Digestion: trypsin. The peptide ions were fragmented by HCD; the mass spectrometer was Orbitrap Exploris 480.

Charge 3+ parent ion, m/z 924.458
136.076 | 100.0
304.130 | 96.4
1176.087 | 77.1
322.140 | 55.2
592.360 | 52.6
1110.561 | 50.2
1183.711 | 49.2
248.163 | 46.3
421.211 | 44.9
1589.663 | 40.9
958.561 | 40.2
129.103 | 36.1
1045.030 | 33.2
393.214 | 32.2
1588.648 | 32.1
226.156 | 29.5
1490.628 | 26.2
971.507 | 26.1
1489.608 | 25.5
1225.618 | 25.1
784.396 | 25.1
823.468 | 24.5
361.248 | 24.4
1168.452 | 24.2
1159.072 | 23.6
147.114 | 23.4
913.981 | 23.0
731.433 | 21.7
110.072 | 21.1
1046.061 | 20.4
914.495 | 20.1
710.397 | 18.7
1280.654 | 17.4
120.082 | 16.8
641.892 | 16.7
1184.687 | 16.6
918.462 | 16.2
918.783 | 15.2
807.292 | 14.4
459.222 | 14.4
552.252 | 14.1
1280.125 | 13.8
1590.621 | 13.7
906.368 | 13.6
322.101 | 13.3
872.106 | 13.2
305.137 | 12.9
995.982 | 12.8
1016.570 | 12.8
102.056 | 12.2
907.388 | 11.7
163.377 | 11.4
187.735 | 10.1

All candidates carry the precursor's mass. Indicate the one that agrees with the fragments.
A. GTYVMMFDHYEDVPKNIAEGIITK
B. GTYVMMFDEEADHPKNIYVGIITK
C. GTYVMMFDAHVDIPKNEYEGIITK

Answer: A

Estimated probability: 0.99
Peak assignments: [(147.114, "y1+"), (248.163, "y2+"), (361.248, "y3+"), (731.433, "y7+"), (958.561, "y9+"), (1183.711, "y11+"), (592.360, "y11++"), (641.892, "y12++"), (913.981, "y16++"), (971.507, "y17++"), (1045.030, "y18++"), (1110.561, "y19++"), (1176.087, "y20++"), (1225.618, "y21++"), (322.140, "b3+"), (421.211, "b4+"), (552.252, "b5+"), (1588.648, "b13+"), (129.103, "y1-H2O+"), (304.130, "b3-H2O+"), (393.214, "a4+"), (918.462, "prec-H2O+++"), (918.783, "prec-NH3+++"), (226.156, "int PK"), (102.056, "immonium E"), (110.072, "immonium H"), (120.082, "immonium F"), (136.076, "immonium Y"), (1589.663, "b13+ iso1")]